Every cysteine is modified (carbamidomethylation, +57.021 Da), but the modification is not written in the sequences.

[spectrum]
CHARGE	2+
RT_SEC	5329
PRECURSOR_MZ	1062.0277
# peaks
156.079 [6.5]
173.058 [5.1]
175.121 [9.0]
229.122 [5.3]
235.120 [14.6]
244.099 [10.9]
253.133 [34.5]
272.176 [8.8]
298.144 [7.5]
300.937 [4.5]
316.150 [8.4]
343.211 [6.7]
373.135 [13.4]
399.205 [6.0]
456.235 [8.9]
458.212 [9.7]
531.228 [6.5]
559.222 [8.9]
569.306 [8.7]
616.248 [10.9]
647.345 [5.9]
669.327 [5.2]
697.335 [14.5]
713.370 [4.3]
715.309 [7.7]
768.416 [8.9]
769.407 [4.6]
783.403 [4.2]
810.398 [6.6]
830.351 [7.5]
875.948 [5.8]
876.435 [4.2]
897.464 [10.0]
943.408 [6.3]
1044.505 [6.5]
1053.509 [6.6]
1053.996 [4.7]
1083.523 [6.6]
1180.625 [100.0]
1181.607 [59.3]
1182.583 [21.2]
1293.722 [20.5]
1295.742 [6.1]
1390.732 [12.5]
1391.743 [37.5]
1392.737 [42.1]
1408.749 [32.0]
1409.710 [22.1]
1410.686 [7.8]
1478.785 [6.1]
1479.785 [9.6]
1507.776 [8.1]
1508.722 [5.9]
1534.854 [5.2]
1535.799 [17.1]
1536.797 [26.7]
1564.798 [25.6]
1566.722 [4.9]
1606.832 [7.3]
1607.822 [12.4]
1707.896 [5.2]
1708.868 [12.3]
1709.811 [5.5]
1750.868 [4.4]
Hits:
1. DGAEWGVDLPSVEAQLGSHR (confident)
Modified residues: none
Molecular formula: C91H139N27O32
Calculated monoisotopic mass: 2122.0079 Da
Mass error: +15.5 ppm
Backbone bonds with an ion: 13 of 19
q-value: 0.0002
Protein match: Plectin (PLEC, Q15149)
Location: 677-696
Specificity: one end was not made by the enzyme
Order not fixed by the main ion series: D1-G2, A3-E4, P10-V12, A14-Q15, S18-H19
Peak labels:
175.121	y1
399.205	y3
456.235	y4
569.306	y5
768.416	y7
897.464	y8
1180.625	y11
647.345	y12++
1507.776	y14
1564.798	y15
1750.868	y16
875.948	y16++
173.058	b2
373.135	b4
559.222	b5
616.248	b6
715.309	b7
943.408	b9
1390.732	y13-H2O
1053.509	precursor-NH3++
298.144	internal SVE-H2O
316.150	internal SVE

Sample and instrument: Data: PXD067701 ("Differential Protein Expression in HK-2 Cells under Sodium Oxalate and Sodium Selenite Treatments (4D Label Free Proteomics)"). Material from Homo sapiens was analysed. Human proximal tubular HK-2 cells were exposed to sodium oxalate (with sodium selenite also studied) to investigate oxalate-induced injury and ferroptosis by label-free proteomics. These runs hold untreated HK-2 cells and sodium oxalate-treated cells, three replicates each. Sample conditions: strain: HK-2; material: cells. Protease used: trypsin. Instrument: Q Exactive, HCD.